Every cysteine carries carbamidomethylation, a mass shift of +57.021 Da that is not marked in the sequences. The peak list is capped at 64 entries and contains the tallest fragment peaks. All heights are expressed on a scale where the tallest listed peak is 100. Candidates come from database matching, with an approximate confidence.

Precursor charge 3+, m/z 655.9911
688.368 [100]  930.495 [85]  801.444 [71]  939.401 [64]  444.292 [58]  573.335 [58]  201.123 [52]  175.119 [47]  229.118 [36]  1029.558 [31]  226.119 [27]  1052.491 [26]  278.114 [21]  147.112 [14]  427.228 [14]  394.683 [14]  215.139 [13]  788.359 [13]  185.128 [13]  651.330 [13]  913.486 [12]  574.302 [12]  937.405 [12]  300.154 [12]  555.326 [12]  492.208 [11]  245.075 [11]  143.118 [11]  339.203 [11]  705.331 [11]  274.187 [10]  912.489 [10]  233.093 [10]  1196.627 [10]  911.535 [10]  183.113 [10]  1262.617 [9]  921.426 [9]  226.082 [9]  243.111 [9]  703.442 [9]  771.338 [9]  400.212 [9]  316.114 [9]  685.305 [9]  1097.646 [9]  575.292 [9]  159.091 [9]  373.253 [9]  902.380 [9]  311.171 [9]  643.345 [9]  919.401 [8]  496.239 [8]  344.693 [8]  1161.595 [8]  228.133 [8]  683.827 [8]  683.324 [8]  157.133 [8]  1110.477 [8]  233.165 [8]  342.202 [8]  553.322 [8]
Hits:
1. YNVDNVTMVEIDEAVVR | 99%
Modifications: none
Molecular formula: C84H136N22O30S
Precursor error: +0.1 ppm
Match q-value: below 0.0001
Assignments: y1+ at 175.12 | internal VT-H2O at 183.11 | internal VT at 201.12 | internal VE at 229.12 | internal TM at 233.09 | internal DE at 245.08 | y2+ at 274.19 | b2+ at 278.11 | internal EAV at 300.15 | internal DEA at 316.11 | internal VEI at 342.20 | y3+ at 373.25 | y4+ at 444.29 | b4+ at 492.21 | y5-H2O+ at 555.33 | y5+ at 573.34 | y6+ at 688.37 | b6+ at 705.33 | b7-H2O+ at 788.36 | y7+ at 801.44 | y8-H2O+ at 912.49 | b8-H2O+ at 919.40 | y8+ at 930.50 | b8+ at 937.41 | y9+ at 1029.56

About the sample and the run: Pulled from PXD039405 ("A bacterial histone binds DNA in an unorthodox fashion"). Proteolysis: trypsin. The experiment used HCD for fragmentation.